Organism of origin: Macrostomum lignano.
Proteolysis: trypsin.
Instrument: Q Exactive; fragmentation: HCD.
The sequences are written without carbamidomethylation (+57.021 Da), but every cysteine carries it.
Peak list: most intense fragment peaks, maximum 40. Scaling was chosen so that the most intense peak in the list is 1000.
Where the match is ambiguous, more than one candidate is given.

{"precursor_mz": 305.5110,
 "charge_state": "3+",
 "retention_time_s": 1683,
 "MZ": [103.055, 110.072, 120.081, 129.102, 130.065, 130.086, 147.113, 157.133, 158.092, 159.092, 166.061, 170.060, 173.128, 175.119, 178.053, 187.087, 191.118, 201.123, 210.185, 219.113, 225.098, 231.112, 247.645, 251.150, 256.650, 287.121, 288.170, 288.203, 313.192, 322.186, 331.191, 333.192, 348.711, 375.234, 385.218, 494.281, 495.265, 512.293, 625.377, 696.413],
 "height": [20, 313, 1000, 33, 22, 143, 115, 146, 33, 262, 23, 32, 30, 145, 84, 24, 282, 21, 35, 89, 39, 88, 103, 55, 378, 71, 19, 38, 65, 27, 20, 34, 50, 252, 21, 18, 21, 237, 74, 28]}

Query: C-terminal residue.
Arginine, symbol R.

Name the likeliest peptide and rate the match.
{"AFALHSLR": 0.99}

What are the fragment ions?
110.072: immonium H
120.081: immonium F
158.092: y1-NH3
173.128: int(SL-CO)
175.119: y1
191.118: a2
201.123: int(SL)
219.113: b2
225.098: int(HS)
247.645: y4-H2O²⁺
251.150: int(LH)
256.650: y4²⁺
288.203: y2
313.192: y5²⁺
322.186: int(ALH)
348.711: y6²⁺
375.234: y3
385.218: b4-H2O
494.281: y4-H2O
495.265: y4-NH3
512.293: y4
625.377: y5
696.413: y6

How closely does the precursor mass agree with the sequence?
The error is -2.4 ppm relative to the theoretical m/z of 305.5117.